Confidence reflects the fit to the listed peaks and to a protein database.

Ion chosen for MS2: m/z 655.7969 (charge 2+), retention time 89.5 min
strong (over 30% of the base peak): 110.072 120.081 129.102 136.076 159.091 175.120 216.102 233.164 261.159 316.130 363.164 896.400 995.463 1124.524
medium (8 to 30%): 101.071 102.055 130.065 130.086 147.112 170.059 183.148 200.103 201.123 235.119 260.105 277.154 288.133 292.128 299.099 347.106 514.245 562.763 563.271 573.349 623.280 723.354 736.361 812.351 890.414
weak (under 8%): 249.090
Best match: WEVC(cam)LTMSER
Confidence in the match: secure
Precursor mass error: -0.2 ppm
Matched intensity: 38%
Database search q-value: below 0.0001
Source protein: DNA topoisomerase 2-alpha (Top2a, Q01320)
Location: 296-305
Species: Mus musculus
Fragment matches:
175.12: y1 +R
623.28: y5
736.36: y6 +L
896.40: y7 +C(cam)
995.46: y8 +V
1124.52: y9 +E
562.76: y9^2
316.13: b2 +WE
288.13: a2
102.06: imm. E
159.09: imm. W

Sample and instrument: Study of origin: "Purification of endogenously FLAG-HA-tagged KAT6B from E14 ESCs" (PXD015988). The sample was sourced from Mus musculus. Recorded for this sample: strain: E14 embryonic stem cells; material: nuclear extract; genotype: endogenous N-terminal FLAG-HA-tagged Kat6b; treatment: FLAG affinity purification, bait KAT6B; extract: anti-FLAG pull-down eluate, in-gel trypsin digest. For digestion, trypsin was used. The instrument was Orbitrap Fusion Lumos, and the fragmentation method was HCD.